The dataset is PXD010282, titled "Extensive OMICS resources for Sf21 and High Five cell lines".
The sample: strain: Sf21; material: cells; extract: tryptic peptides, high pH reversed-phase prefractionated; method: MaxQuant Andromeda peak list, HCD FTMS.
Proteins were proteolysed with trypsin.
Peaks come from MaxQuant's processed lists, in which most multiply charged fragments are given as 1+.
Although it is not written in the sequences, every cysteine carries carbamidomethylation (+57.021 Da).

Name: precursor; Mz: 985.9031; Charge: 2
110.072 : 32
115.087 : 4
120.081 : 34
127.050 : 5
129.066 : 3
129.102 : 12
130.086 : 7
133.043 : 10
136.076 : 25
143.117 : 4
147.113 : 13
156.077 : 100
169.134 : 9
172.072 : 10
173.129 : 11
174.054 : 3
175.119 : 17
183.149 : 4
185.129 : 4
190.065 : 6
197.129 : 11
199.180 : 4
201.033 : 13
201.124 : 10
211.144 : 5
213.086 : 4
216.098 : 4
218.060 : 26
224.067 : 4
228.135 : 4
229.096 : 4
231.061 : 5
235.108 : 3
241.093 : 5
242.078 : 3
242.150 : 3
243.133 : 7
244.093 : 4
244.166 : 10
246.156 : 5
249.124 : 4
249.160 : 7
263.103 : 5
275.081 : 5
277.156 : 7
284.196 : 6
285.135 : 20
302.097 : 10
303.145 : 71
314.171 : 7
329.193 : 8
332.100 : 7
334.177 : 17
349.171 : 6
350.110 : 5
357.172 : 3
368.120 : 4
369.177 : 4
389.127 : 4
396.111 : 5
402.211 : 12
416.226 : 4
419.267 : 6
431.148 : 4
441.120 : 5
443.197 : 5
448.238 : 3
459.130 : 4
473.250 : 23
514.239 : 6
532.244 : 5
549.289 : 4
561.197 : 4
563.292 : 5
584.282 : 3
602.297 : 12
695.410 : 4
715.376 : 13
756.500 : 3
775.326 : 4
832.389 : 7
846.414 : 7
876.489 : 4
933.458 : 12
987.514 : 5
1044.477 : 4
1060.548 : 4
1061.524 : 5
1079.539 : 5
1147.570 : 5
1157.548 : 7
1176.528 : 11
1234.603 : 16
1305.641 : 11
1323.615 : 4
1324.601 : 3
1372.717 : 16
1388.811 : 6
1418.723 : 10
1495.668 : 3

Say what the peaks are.
- y1 +H, 156.08
- y2 +F, 303.15
- y3 +V, 402.21
- y4 +A, 473.25
- y5 +E, 602.30
- y6 +L, 715.38
- y7 +M, 846.41
- y8 +S, 933.46
- y9 +Q, 1061.52
- y10 +D, 1176.53
- y11 +F, 1323.62
- y13 +GD, 1495.67
- b2 +GC, 218.06
- b3 +N, 332.10
- b4 +G, 389.13
- y2-H2O, 285.14
- y5-H2O, 584.28
- y9-NH3, 1044.48
- b5-NH3, 459.13
- a2, 190.07
- internal-NG, 172.07
- internal-QS, 216.10
- internal-DF-CO, 235.11
- internal-LE, 243.13
- internal-DQ, 244.09
- internal-DF, 263.10
- internal-CN, 275.08
- internal-LEA, 314.17
- imm(H), 110.07
- imm(F), 120.08
- imm(C(cam)), 133.04

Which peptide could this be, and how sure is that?
GCNGSGDFDQSMLEAVFH
Estimated confidence: very high
Other candidates: none close

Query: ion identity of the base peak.
m/z 156.077 represents y1, namely the last residue (H), charge 1+.